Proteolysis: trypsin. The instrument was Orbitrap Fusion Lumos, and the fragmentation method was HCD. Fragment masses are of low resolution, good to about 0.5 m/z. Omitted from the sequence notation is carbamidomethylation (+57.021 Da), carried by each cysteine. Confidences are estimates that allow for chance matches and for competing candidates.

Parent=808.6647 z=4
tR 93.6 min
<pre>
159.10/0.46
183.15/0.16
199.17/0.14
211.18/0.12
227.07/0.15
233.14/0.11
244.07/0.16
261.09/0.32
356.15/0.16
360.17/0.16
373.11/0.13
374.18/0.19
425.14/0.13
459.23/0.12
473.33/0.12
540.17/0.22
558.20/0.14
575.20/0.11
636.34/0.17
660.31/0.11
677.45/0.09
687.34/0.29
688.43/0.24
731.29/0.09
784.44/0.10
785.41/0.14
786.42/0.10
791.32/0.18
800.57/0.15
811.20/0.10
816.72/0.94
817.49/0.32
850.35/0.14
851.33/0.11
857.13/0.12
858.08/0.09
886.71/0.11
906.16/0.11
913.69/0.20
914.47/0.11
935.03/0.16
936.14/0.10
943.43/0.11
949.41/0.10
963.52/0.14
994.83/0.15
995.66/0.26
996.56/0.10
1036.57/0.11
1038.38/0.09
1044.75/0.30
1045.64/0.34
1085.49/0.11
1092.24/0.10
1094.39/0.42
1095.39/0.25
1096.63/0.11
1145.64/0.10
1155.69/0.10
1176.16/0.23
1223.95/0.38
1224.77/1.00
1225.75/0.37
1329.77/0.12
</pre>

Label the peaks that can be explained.
y3 +GGK 261.09, y4 +I 374.18, y5 +V 473.33, y6 +Y 636.34, y9 +DLV 963.52, y17^2 913.69, y19^2 +VY 1044.75, y22^2 +PYV 1223.95, y24^3 +PL 886.71, b2 +WG 244.07, b3 +E 373.11, b5 +SD 575.20, b7 +PL 785.41, y4-H2O 356.15, y15^2 or y22^3 816.72, y20^2 or y10 1094.39, Imm-W 159.10

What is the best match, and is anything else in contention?
WGESDPLPYVVYGHTVLSHMDLVYVIGGK
Confidence: 0.90
Not ruled out: none found